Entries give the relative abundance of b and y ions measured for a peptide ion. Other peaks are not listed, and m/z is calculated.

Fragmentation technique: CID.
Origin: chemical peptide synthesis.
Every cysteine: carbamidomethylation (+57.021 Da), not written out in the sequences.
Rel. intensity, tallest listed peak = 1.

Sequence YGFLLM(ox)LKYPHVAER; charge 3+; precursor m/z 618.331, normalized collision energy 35
175.119   0.091 "y1"
188.103   0.005 "y3^2"
221.092   0.107 "b2"
304.162   0.038 "y2"
306.167   0.578 "y5^2"
354.693   0.245 "y6^2"
368.160   0.289 "b3"
375.199   0.359 "y3"
436.225   0.684 "y7^2"
474.267   0.378 "y4"
481.245   0.123 "b4"
500.272   0.152 "y8^2"
556.814   0.349 "y9^2"
573.307   0.302 "b9^2"
594.329   0.378 "b5"
611.326   0.227 "y5"
621.833   0.019 "b10^2"
630.332   0.536 "y10^2"
686.874   0.788 "y11^2"
690.363   0.295 "b11^2"
708.379   0.569 "y6"
739.897   0.203 "b12^2"
741.364   0.213 "b6"
743.416   1.000 "y12^2"
775.415   0.185 "b13^2"
816.950   0.762 "y13^2"
839.937   0.241 "b14^2"
845.461   0.794 "y14^2"
854.448   0.206 "b7"
871.442   0.350 "y7"
982.543   0.295 "b8"
999.537   0.068 "y8"
1112.621   0.026 "y9"
1145.606   0.168 "b9"
1259.656   0.010 "y10"

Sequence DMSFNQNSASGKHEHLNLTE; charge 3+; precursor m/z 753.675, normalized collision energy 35
247.075   0.043 "b2"
249.108   0.031 "y2"
334.107   0.039 "b3"
362.192   0.007 "y3"
428.214   0.009 "y7^2"
476.235   0.026 "y4"
481.175   0.017 "b4"
589.302   0.068 "y10^2"
589.319   0.068 "y5"
595.218   0.020 "b5"
632.818   0.036 "y11^2"
634.272   0.021 "b12^2"
668.336   0.059 "y12^2"
711.852   0.024 "y13^2"
723.277   0.070 "b6"
726.378   0.106 "y6"
767.323   0.022 "b14^2"
768.874   0.091 "y14^2"
832.903   0.083 "y15^2"
835.852   0.028 "b15^2"
837.320   0.021 "b7"
855.421   0.005 "y7"
889.924   0.388 "y16^2"
892.394   0.077 "b16^2"
924.352   0.066 "b8"
949.416   0.066 "b17^2"
963.459   0.346 "y17^2"
992.480   0.043 "y8"
995.389   0.012 "b9"
1005.958   0.273 "b18^2"
1006.975   1.000 "y18^2"
1056.482   0.200 "b19^2"
1072.495   0.007 "y19^2"
1082.421   0.007 "b10"
1120.575   0.002 "y9"
1139.442   0.005 "b11"
1177.596   0.005 "y10"
1264.628   0.006 "y11"
1335.665   0.002 "y12"

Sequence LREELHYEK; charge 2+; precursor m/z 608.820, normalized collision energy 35
270.192   0.022 "b2"
276.155   0.084 "y2"
288.642   0.009 "y4^2"
321.184   0.002 "b5^2"
389.714   0.288 "b6^2"
399.235   0.026 "b3"
409.706   0.001 "y6^2"
439.219   0.281 "y3"
471.246   0.351 "b7^2"
474.227   0.001 "y7^2"
528.278   0.209 "b4"
535.767   1.000 "b8^2"
552.278   0.026 "y8^2"
576.278   0.122 "y4"
641.362   0.176 "b5"
689.362   0.116 "y5"
778.421   0.621 "b6"
818.404   0.028 "y6"
941.484   0.369 "b7"
947.447   0.069 "y7"
1070.526   0.213 "b8"

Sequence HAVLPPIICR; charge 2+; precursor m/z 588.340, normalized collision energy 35
175.119   0.007 "y1"
209.103   0.241 "b2"
308.172   0.222 "b3"
308.184   0.222 "b6^2"
329.689   0.016 "y5^2"
335.150   0.007 "y2"
378.215   0.017 "y6^2"
421.256   0.513 "b4"
421.268   0.513 "b8^2"
434.757   0.011 "y7^2"
448.234   0.021 "y3"
484.292   0.010 "y8^2"
501.284   0.016 "b9^2"
518.309   0.036 "b5"
561.318   0.044 "y4"
658.370   0.033 "y5"
728.445   0.020 "b7"
755.423   1.000 "y6"
841.529   0.025 "b8"
868.507   0.453 "y7"
967.576   0.482 "y8"
1001.560   0.017 "b9"
1038.613   0.077 "y9"

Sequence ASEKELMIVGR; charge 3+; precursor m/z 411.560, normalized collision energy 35
159.076   0.029 "b2"
166.108   0.065 "y3^2"
175.119   0.019 "y1"
208.611   0.002 "b4^2"
222.650   0.294 "y4^2"
232.140   0.415 "y2"
273.132   0.006 "b5^2"
288.119   0.135 "b3"
288.170   0.135 "y5^2"
329.674   0.039 "b6^2"
331.209   1.000 "y3"
344.712   0.014 "y6^2"
395.194   0.369 "b7^2"
416.214   0.022 "b4"
444.293   0.700 "y4"
451.736   0.622 "b8^2"
473.281   0.024 "y8^2"
501.270   0.384 "b9^2"
529.781   0.034 "b10^2"
545.257   0.031 "b5"
575.333   0.063 "y5"
581.318   0.076 "y10^2"
658.341   0.235 "b6"
688.417   0.002 "y6"
789.381   0.432 "b7"
817.460   0.001 "y7"
902.465   0.103 "b8"
945.555   0.001 "y8"

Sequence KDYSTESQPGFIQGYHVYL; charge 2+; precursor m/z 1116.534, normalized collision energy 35
407.193   0.020 "b3"
494.225   0.016 "b4"
531.293   0.020 "y4"
547.243   0.006 "b10^2"
570.298   0.043 "y9^2"
595.272   0.041 "b5"
647.335   0.012 "y11^2"
677.320   0.005 "b12^2"
694.356   0.025 "y5"
711.364   0.026 "y12^2"
724.315   0.069 "b6"
741.349   0.033 "b13^2"
751.377   0.061 "y6"
811.347   0.061 "b7"
819.402   0.024 "y14^2"
851.391   0.061 "b15^2"
879.436   0.085 "y7"
913.441   0.036 "y16^2"
919.921   0.210 "b16^2"
939.405   0.339 "b8"
969.455   0.446 "b17^2"
992.520   0.224 "y8"
994.973   0.112 "y17^2"
1036.458   0.126 "b9"
1050.987   1.000 "b18^2"
1052.487   0.242 "y18^2"
1139.588   0.027 "y9"
1196.610   0.027 "y10"
1240.548   0.064 "b11"
1293.663   0.494 "y11"
1353.632   0.091 "b12"
1421.721   0.045 "y12"
1481.691   0.075 "b13"
1508.753   0.095 "y13"
1538.712   0.026 "b14"
1637.796   0.010 "y14"
1701.776   0.058 "b15"
1738.844   0.010 "y15"
1825.875   0.011 "y16"
1988.939   0.009 "y17"

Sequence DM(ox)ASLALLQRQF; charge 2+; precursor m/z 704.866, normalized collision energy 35
263.070   0.103 "b2"
294.145   0.121 "y2"
334.107   0.101 "b3"
421.139   0.072 "b4"
438.259   0.006 "y7^2"
450.246   0.686 "y3"
534.223   0.114 "b5"
538.317   0.007 "y9^2"
558.298   0.531 "b10^2"
573.835   0.016 "y10^2"
578.305   0.900 "y4"
605.260   0.365 "b6"
622.327   1.000 "b11^2"
647.353   0.026 "y11^2"
691.389   0.672 "y5"
718.344   0.428 "b7"
804.473   0.591 "y6"
831.428   0.765 "b8"
875.510   0.553 "y7"
959.487   0.406 "b9"
988.594   0.163 "y8"
1075.626   0.144 "y9"
1115.588   0.628 "b10"
1146.663   0.132 "y10"
1243.646   0.018 "b11"

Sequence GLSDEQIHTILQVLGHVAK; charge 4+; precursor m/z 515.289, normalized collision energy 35
147.113   0.001 "y1"
159.113   0.001 "y3^2"
171.104   0.022 "y5^3"
171.113   0.022 "b2"
208.799   0.001 "y6^3"
218.150   0.001 "y2"
227.642   0.001 "y4^2"
256.153   0.003 "y5^2"
258.145   0.004 "b3"
312.695   0.010 "y6^2"
317.218   0.004 "y3"
322.203   0.001 "y9^3"
362.229   0.004 "y7^2"
373.172   0.002 "b4"
393.580   0.001 "y11^3"
426.259   0.002 "y8^2"
454.277   0.004 "y4"
482.801   0.008 "y9^2"
491.235   0.001 "b9^2"
502.214   0.009 "b5"
511.299   0.001 "y5"
519.647   0.002 "y14^3"
547.777   0.001 "b10^2"
562.661   0.025 "y15^3"
581.313   0.001 "b16^3"
589.866   0.007 "y11^2"
601.004   0.054 "y16^3"
614.335   0.001 "b17^3"
624.383   0.056 "y6"
630.014   1.000 "y17^3"
630.273   1.000 "b6"
638.014   0.002 "b18^3"
658.396   0.005 "y12^2"
667.709   0.001 "y18^3"
668.349   0.003 "b12^2"
714.938   0.002 "y13^2"
717.883   0.005 "b13^2"
723.451   0.009 "y7"
743.357   0.001 "b7"
774.425   0.001 "b14^2"
778.967   0.001 "y14^2"
843.489   0.002 "y15^2"
851.510   0.001 "y8"
871.465   0.003 "b16^2"
880.416   0.001 "b8"
901.002   0.001 "y16^2"
920.999   0.001 "b17^2"
944.518   0.001 "y17^2"
964.594   0.001 "y9"
981.464   0.001 "b9"
1077.678   0.001 "y10"
1094.548   0.001 "b10"

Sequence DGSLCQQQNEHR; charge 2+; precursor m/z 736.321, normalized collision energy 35
260.088   0.039 "b3"
312.178   0.150 "y2"
373.172   0.017 "b4"
406.194   0.008 "y6^2"
441.220   0.088 "y3"
470.223   0.008 "y7^2"
533.202   0.048 "b5"
550.239   0.147 "y8^2"
555.263   0.226 "y4"
606.781   0.200 "y9^2"
649.265   0.006 "b11^2"
650.297   0.144 "y10^2"
661.261   0.063 "b6"
678.807   1.000 "y11^2"
683.322   0.237 "y5"
789.320   0.043 "b7"
811.381   0.227 "y6"
917.378   0.040 "b8"
939.439   0.239 "y7"
1031.421   0.014 "b9"
1099.470   0.213 "y8"
1160.464   0.062 "b10"
1212.554   0.008 "y9"
1297.523   0.104 "b11"
1299.586   0.005 "y10"